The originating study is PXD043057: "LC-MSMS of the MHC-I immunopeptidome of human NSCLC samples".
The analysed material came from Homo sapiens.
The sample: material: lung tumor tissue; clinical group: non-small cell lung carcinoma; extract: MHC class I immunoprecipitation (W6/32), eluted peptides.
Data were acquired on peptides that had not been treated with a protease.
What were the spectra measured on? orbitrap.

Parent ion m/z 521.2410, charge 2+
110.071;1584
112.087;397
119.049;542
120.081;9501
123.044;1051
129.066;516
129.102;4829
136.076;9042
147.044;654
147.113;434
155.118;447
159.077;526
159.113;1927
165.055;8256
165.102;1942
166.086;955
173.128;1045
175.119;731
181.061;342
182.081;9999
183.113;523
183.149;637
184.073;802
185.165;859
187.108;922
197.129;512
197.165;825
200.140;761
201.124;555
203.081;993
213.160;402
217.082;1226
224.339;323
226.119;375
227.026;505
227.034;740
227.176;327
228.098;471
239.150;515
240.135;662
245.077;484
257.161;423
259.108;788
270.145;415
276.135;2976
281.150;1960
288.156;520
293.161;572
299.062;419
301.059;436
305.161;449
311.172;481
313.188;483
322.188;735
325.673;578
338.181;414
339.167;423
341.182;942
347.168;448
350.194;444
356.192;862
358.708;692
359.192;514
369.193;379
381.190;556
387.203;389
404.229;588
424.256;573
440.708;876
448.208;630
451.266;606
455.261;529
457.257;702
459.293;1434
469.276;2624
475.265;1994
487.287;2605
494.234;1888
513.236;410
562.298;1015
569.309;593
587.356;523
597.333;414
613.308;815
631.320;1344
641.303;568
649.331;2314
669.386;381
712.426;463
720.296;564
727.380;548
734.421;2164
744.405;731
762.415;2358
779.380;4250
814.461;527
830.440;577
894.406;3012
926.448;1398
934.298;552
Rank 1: DERFGDRF, 0.95
Modified residues: none
Precursor mass error: -0.1 ppm
Intensity explained: 14%
Cleavages seen: 6 of 7
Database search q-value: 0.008
Protein: Purine nucleoside phosphorylase (PNP, P00491)
Protein positions: 152-159
Organism: Homo sapiens
Neutral mass: 1040.467 Da
Labelled peaks:
- 166.086: y1
- 322.188: y2
- 494.234: y4
- 641.303: y5
- 926.448: y7
- 245.077: b2
- 720.296: b6
- 305.161: y2-17
- 217.082: a2
- 112.087: imm(R-17)
- 120.081: imm(F)
Probably co-isolated: FQKASSIVY, 2+, precursor 521.78. Ions: y1 182.081, b2 276.135, y2 281.150, b3 404.229, b4 475.265, b5 562.298, b6 649.331, b7 762.415